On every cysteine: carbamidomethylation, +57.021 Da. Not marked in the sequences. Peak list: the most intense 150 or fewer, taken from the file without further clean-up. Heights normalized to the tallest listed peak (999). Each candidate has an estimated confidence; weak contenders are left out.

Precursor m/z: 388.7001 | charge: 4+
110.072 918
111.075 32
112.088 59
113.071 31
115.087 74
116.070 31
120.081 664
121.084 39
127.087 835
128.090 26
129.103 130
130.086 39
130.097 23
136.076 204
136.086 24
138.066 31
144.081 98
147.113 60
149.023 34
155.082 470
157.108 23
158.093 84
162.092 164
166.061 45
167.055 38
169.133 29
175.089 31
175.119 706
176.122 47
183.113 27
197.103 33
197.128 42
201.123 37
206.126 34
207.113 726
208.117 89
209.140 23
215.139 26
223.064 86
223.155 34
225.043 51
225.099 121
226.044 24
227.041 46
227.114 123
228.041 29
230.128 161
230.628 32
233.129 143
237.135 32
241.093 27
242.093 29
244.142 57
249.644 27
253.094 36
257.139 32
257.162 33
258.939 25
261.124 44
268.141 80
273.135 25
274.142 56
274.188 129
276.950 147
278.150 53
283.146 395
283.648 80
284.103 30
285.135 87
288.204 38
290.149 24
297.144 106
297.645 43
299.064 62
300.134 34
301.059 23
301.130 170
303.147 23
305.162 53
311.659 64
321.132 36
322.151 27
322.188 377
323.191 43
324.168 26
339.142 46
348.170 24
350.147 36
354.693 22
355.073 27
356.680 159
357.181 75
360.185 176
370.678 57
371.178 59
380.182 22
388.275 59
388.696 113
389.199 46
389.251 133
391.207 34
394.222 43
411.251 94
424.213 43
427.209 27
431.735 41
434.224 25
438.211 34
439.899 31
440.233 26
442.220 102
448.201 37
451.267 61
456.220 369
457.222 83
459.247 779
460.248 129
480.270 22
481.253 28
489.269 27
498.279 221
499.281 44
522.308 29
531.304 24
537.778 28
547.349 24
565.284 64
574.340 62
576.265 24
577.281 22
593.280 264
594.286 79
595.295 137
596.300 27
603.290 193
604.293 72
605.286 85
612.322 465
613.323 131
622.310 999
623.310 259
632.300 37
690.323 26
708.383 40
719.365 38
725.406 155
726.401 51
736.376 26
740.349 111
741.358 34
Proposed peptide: SFSRPDHLNSHVR
P(correct): 0.90
PTMs: none
Elemental formula: C66H102N24O20
Calculated monoisotopic mass: 1550.7702 Da
Precursor error: +0.7 ppm
Matched intensity: 36%
Backbone bonds with an ion: 9 of 12
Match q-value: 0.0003
Order not shown by the fragments: S1-F2, S3-R4, P5-D6
Peaks accounted for: y1 175.12; y2 274.19; y3 411.25; y3++ 206.13; y4 498.28; y4++ 249.64; y5 612.32; y6 725.41; y7++ 431.74; y9++ 537.78; y11+++ 439.90; b6 690.32; y1-H2O 157.11; y1-NH3 158.09; y2-NH3 257.16; y3-NH3 394.22; y4-H2O 480.27; y4-NH3 481.25; y5-NH3 595.30; y6-NH3 708.38; y6-NH3++ 354.69; a2 207.11; int. NSH-H2O 321.13; int. SHV 324.17; int. NSH 339.14; int. PDH 350.15; int. FSR 391.21; int. NSHV 438.21; int. SRPD 456.22; immonium H 110.07; immonium R-NH3 112.09; immonium F 120.08; immonium H M+1 111.08; immonium F M+1 121.08; y1 M+1 176.12; a2 M+1 208.12; y11+++ M+1 440.23; int. SRPD M+1 457.22; y4 M+1 499.28; y5-NH3 M+1 596.30; y5 M+1 613.32

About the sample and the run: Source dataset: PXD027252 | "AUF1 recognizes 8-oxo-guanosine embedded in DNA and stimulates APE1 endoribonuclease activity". Source species: Homo sapiens. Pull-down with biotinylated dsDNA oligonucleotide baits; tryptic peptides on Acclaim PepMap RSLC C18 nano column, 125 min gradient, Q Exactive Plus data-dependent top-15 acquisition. Sample conditions: treatment: bait: dsDNA with 8-oxo-riboG. The protease here was trypsin. Tandem mass spectra were obtained by HCD.